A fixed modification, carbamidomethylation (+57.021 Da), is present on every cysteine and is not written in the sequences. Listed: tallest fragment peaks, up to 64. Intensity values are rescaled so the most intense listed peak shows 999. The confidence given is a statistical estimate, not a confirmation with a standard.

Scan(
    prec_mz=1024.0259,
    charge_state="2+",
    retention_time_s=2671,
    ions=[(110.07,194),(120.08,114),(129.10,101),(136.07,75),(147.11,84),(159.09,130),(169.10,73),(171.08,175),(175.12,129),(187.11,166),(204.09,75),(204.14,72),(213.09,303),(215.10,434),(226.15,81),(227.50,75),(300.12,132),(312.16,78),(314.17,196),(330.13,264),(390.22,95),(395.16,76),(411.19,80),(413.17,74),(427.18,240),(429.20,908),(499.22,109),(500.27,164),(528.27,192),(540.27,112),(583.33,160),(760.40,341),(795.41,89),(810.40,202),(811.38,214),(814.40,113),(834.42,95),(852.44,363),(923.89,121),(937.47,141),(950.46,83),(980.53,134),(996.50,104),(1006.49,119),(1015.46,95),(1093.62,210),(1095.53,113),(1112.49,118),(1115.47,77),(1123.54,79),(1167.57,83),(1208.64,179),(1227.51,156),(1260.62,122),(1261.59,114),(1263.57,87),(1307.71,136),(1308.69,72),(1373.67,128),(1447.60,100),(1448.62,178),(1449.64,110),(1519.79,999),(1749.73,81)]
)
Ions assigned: 1519.79: y13; 429.20: b4; 215.10: b2; 852.44: y7; 760.40: y13²⁺; 213.09: int. PD; 330.13: int. DVD; 1093.62: y9; 314.17: b3; 110.07: imm(H); 528.27: b5; 1208.64: y10; 187.11: a2; 500.27: a5; 583.33: y4; 1307.71: y11; 980.53: y8; 159.09: imm(W); 129.10: y1-H2O; 834.42: y7-H2O; 795.41: y6; 147.11: y1; 411.19: b4-H2O; 312.16: int. DVP
Possible sequences:
#1 VDVDVPDVDIKGPDWHLK, probability 0.99
Modified residues: none | Chemical formula: C93H143N23O29 | Monoisotopic mass: 2046.0422 Da | Protein match: AHNAK nucleoprotein (AHNAK, A0A3Q1NE82) | Organism: Bos taurus | Neutral mass: 2046.037 Da

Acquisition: The sample was obtained from Bos taurus. Recorded for this sample: strain: Holstein; material: rumen epithelium. Protease used: trypsin. Data were collected with HCD fragmentation on Q Exactive HF.